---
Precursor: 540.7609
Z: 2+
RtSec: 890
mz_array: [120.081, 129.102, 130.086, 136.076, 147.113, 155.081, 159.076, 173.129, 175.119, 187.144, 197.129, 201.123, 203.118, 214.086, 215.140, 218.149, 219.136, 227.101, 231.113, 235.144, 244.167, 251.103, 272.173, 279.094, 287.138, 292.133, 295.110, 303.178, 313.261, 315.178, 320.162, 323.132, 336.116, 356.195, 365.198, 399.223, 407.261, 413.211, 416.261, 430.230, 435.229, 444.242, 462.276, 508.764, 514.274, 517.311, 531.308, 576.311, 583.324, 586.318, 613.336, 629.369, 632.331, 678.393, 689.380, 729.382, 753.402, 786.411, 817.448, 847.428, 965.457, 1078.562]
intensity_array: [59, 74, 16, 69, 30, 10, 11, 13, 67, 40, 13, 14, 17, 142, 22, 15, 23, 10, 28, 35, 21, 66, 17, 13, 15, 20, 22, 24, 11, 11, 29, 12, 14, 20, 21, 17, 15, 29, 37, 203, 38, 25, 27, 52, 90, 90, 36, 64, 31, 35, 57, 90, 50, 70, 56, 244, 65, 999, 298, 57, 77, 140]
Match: FM(+15.99)GPDTLQR
How sure: 0.99
Modified residues: oxidation on M2
Formula: C46H73N13O15S
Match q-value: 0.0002
From protein: Mg-protoporphyrin IX chelatase (CHLRE_12g510800v5, A8IKQ6)
Residues: 112-120
Peak labels: {"120.081": "Imm-F", "155.081": "int GP", "175.119": "y(1)", "187.144": "int TL-CO", "197.129": "int TL-H2O", "215.140": "int TL", "231.113": "b(2)-CH4SO", "295.110": "b(2)", "303.178": "y(2)", "356.195": "y(6)-H2O++", "365.198": "y(6)++", "416.261": "y(3)", "508.764": "parent-CH4SO++", "517.311": "y(4)", "632.331": "y(5)", "729.382": "y(6)", "786.411": "y(7)"}

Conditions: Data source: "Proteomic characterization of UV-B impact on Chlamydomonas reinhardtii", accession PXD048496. In terms of species, the sample is from Chlamydomonas reinhardtii. Experimental condition: material: cells, membrane-enriched pellet; treatment: UV-B; time: 16 h; medium: High Salt Medium. The proteins underwent trypsin digestion. Note that the instrument was Q Exactive HF.